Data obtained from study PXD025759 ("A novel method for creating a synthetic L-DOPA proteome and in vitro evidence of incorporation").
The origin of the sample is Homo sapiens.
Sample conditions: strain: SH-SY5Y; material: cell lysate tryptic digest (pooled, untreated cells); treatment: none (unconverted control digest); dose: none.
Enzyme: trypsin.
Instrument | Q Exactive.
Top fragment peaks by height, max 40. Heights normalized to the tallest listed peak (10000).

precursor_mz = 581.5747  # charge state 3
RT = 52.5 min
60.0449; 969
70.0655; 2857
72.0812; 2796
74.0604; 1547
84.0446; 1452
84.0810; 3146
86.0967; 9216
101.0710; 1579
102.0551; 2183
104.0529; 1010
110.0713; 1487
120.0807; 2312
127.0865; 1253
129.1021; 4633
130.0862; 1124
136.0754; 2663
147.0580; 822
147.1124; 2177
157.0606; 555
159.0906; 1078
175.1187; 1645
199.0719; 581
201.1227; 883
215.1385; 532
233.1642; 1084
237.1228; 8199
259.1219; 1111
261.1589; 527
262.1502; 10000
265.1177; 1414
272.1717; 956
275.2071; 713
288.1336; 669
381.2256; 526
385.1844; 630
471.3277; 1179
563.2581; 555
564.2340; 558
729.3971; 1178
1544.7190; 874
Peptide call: unknown
Precursor neutral mass: 1741.702 Da